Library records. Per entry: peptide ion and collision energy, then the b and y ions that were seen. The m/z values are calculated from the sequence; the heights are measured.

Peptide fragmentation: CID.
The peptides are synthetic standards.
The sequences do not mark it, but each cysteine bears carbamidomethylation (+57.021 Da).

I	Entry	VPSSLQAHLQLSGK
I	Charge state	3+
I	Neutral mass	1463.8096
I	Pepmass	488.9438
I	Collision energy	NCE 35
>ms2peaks
    197.128 (9.76) b_2
    410.719 (4.88) b_8²⁺
    547.819 (7.32) y_10²⁺
    591.336 (9.76) y_11²⁺
    634.852 (100.00) y_12²⁺
    645.393 (4.88) y_6
    683.372 (51.22) b_7

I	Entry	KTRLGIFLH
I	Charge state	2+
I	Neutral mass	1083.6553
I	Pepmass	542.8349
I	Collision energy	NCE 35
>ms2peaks
    156.077 (14.00) y_1
    269.161 (7.00) y_2
    386.251 (4.00) b_3
    408.758 (2.00) b_7²⁺
    416.229 (8.00) y_3
    428.264 (2.00) y_7²⁺
    465.300 (13.00) b_8²⁺
    478.787 (14.00) y_8²⁺
    499.335 (3.00) b_4
    529.313 (2.00) y_4
    556.357 (3.00) b_5
    586.335 (1.00) y_5
    669.441 (15.00) b_6
    699.419 (11.00) y_6
    816.509 (17.00) b_7
    855.520 (4.00) y_7
    929.593 (100.00) b_8
    956.568 (6.00) y_8

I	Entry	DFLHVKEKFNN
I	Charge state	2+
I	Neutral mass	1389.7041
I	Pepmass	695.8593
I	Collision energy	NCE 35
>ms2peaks
    247.104 (6.00) y_2
    263.103 (15.00) b_2
    370.708 (1.00) b_6²⁺
    376.187 (6.00) b_3
    394.172 (8.00) y_3
    439.740 (1.00) y_7²⁺
    499.277 (42.99) b_8²⁺
    508.270 (79.98) y_8²⁺
    513.246 (62.01) b_4
    522.267 (18.99) y_4
    564.812 (30.00) y_9²⁺
    572.811 (23.00) b_9²⁺
    612.314 (83.01) b_5
    629.833 (98.00) b_10²⁺
    638.346 (64.01) y_10²⁺
    651.310 (45.00) y_5
    740.409 (11.00) b_6
    779.405 (100.00) y_6
    869.452 (13.00) b_7
    878.473 (71.00) y_7
    997.547 (34.01) b_8
    1015.532 (33.01) y_8
    1128.616 (4.00) y_9
    1144.615 (14.00) b_9
    1258.658 (2.00) b_10

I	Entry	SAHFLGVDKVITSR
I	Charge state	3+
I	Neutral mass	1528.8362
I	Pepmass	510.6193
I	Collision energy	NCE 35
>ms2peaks
    175.119 (3.03) y_1
    262.151 (6.06) y_2
    288.179 (6.06) y_5²⁺
    296.135 (18.18) b_3
    352.227 (27.27) y_6²⁺
    363.199 (30.29) y_3
    409.740 (12.12) y_7²⁺
    414.206 (3.03) b_8²⁺
    443.204 (12.12) b_4
    476.283 (81.80) y_4
    478.253 (18.18) b_9²⁺
    487.785 (33.32) y_9²⁺
    527.788 (33.32) b_10²⁺
    544.327 (30.29) y_10²⁺
    556.288 (15.14) b_5
    575.351 (45.45) y_5
    584.330 (9.09) b_11²⁺
    613.309 (9.09) b_6
    617.861 (100.00) y_11²⁺
    634.854 (18.18) b_12²⁺
    678.370 (9.09) b_13²⁺
    686.391 (54.55) y_12²⁺
    703.446 (6.06) y_6
    712.378 (18.18) b_7
    818.473 (6.06) y_7
    827.405 (24.24) b_8
    955.500 (9.09) b_9

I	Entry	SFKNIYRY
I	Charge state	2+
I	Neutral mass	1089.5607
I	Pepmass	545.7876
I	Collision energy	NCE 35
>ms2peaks
    182.081 (4.00) y_1
    235.108 (5.00) b_2
    338.182 (10.00) y_2
    363.203 (4.00) b_3
    364.690 (2.00) y_5²⁺
    428.737 (77.00) y_6²⁺
    455.251 (30.00) b_7²⁺
    477.246 (12.00) b_4
    501.246 (34.01) y_3
    502.272 (17.00) y_7²⁺
    590.330 (9.00) b_5
    614.330 (30.00) y_4
    728.373 (100.00) y_5
    753.393 (3.00) b_6
    856.468 (18.01) y_6
    909.494 (2.00) b_7

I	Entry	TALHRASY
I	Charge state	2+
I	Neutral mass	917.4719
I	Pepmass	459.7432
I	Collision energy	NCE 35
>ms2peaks
    173.092 (18.99) b_2
    182.081 (6.00) y_1
    269.113 (6.00) y_2
    286.176 (6.00) b_3
    290.172 (2.00) b_5²⁺
    317.159 (22.00) y_5²⁺
    325.690 (5.00) b_6²⁺
    340.150 (2.00) y_3
    369.206 (29.00) b_7²⁺
    373.701 (100.00) y_6²⁺
    409.219 (15.00) y_7²⁺
    423.235 (12.00) b_4
    496.251 (23.00) y_4
    579.336 (6.00) b_5
    633.310 (54.98) y_5
    650.373 (6.00) b_6
    737.405 (4.00) b_7
    746.394 (28.00) y_6

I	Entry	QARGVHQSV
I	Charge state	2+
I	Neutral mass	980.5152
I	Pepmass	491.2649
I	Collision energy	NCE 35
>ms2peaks
    325.180 (7.14) b_6²⁺
    333.177 (17.86) y_3
    389.209 (100.00) b_7²⁺
    432.725 (71.44) b_8²⁺
    470.236 (17.86) y_4
    512.294 (10.71) b_5
    649.353 (39.28) b_6

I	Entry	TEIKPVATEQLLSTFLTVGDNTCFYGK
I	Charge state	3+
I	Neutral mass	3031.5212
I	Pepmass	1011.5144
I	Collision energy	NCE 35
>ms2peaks
    344.182 (1.00) b_3
    367.198 (11.00) y_3
    472.277 (3.00) b_4
    514.266 (12.00) y_4
    605.838 (1.00) b_11²⁺
    631.280 (4.00) y_11²⁺
    662.380 (3.00) b_12²⁺
    668.398 (2.00) b_6
    674.297 (10.00) y_5
    687.822 (2.00) y_12²⁺
    705.896 (1.00) b_13²⁺
    739.435 (6.00) b_7
    756.419 (2.00) b_14²⁺
    761.356 (1.00) y_13²⁺
    775.344 (11.00) y_6
    811.880 (4.00) y_14²⁺
    829.954 (9.00) b_15²⁺
    840.483 (4.00) b_8
    855.396 (2.00) y_15²⁺
    886.496 (15.00) b_16²⁺
    889.387 (12.00) y_7
    911.938 (13.00) y_16²⁺
    937.019 (12.00) b_17²⁺
    968.480 (21.00) y_17²⁺
    969.525 (11.00) b_9
    986.554 (31.01) b_18²⁺
    1004.414 (15.00) y_8
    1061.436 (100.00) y_9
    1072.578 (15.00) b_20²⁺
    1097.584 (2.00) b_10
    1129.599 (8.00) b_21²⁺
    1160.504 (20.00) y_10
    1180.123 (13.00) b_22²⁺
    1183.073 (1.00) y_21²⁺
    1210.668 (2.00) b_11
    1260.139 (12.00) b_23²⁺
    1261.552 (31.01) y_11
    1323.752 (4.00) b_12
    1333.673 (29.00) b_24²⁺
    1374.636 (8.00) y_12
    1401.723 (2.00) y_25²⁺
    1410.784 (1.00) b_13
    1415.204 (50.00) b_25²⁺
    1443.715 (6.00) b_26²⁺
    1511.832 (2.00) b_14
    1521.704 (2.00) y_13
    1658.900 (2.00) b_15
    1771.984 (2.00) b_16
    1972.100 (1.00) b_18